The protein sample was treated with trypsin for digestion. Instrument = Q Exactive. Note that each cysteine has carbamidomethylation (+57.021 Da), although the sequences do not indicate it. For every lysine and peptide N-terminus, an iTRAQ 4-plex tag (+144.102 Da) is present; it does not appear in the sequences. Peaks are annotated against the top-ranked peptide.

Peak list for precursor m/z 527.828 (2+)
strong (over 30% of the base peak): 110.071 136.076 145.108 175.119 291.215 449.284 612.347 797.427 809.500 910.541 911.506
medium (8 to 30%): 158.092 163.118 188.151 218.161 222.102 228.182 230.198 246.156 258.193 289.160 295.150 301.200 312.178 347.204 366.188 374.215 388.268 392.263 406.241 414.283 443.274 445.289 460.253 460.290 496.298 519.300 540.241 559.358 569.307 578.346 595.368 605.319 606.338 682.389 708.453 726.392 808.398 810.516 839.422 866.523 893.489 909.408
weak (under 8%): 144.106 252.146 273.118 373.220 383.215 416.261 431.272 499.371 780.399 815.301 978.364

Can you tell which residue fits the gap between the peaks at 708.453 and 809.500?
It works out to 101.047, which fits threonine (T) (residue mass 101.048).

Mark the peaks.
imm. H (110.071); intact tag (145.108); y_1-NH3 (158.092); y_1 (175.119); a_1 (218.161); b_1 (246.156); y_2-NH3 (295.150); y_2 (312.178); b_2 (347.204); y_3-NH3 (366.188); y_3 (383.215); b_3 (460.290); y_4 (496.298); b_4 (559.358); y_5-NH3 (578.346); y_5 (595.368); y_6 (708.453); y_7 (809.500)

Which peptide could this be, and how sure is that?
TTIVIAHR (99%)

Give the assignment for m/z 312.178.
The peak at m/z 312.178 comes from y_2, that is, the last 2 residues (HR), charge 1+.